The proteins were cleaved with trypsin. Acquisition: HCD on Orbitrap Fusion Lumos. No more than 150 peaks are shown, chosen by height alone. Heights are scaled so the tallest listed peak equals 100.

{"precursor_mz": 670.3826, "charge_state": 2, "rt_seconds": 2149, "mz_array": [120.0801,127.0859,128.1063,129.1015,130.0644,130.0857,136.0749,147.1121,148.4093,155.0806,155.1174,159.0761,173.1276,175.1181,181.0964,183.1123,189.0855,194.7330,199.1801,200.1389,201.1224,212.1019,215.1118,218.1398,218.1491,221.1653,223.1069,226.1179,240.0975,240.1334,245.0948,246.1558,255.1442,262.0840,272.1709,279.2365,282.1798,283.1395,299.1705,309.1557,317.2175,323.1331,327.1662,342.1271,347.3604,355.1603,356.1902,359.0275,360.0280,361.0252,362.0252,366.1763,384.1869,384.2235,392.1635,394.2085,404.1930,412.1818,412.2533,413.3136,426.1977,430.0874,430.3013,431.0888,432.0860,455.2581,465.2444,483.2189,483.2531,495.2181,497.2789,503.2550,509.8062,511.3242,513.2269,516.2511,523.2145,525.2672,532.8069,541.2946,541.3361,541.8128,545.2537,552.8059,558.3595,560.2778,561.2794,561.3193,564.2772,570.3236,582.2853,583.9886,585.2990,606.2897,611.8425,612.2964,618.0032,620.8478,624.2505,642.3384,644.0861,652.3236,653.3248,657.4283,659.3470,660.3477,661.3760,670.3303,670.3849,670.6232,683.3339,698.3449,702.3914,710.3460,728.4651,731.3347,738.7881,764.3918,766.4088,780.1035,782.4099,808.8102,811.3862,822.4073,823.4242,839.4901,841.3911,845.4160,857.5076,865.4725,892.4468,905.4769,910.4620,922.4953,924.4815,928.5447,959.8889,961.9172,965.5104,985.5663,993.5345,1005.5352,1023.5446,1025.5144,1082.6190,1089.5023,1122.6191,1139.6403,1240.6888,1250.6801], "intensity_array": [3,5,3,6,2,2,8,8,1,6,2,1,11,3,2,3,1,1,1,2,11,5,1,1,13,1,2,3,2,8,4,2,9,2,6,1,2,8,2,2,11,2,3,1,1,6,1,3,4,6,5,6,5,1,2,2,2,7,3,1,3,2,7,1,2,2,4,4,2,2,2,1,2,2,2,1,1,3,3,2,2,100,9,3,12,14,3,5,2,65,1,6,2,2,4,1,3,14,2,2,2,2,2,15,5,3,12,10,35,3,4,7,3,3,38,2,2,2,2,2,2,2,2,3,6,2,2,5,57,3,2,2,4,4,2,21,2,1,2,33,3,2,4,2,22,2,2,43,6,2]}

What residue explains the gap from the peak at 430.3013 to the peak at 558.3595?
Gap 128.0582: glutamine (Q), residue mass 128.0586.

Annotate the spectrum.
127.09 GP-CO internal; 129.10 y_1-H2O; 130.09 y_1-NH3; 147.11 y_1; 155.08 GP internal; 159.08 TG internal; 173.13 a_2; 183.11 b_2-H2O; 200.14 y_2-H2O; 201.12 b_2; 212.10 GPG internal; 218.15 y_2; 226.12 PGA internal; 240.13 b_3-H2O; 283.14 GPGA internal; 299.17 AVQ internal; 317.22 y_3; 355.16 PGAE internal; 394.21 b_5-H2O; 412.25 AVQI internal; 426.20 PGAEA internal; 430.30 y_4; 455.26 a_6; 465.24 b_6-H2O; 483.25 b_6; 525.27 PGAEAV internal; 532.81 y_11-H2O 2+; 541.34 y_5-NH3; 541.81 y_11 2+; 558.36 y_5; 561.32 y_12-H2O 2+; 570.32 y_12 2+; 611.84 y_13-H2O 2+; 612.30 b_7; 620.85 y_13 2+; 657.43 y_6; 661.38 parent-H2O 2+; 670.38 parent 2+; 683.33 b_8; 728.47 y_7; 764.39 b_9-H2O; 782.41 b_9; 839.49 y_8-H2O; 857.51 y_8; 892.45 b_10-H2O; 910.46 b_10; 928.54 y_9; 985.57 y_10; 1005.54 b_11-H2O; 1023.54 b_11; 1082.62 y_11; 1122.62 b_12; 1139.64 y_12; 1240.69 y_13

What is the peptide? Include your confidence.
{"VTGPGAEAVQIVAK": "near certain, 99%"}

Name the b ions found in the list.
b2, b6, b7, b8, b9, b10, b11 and b12.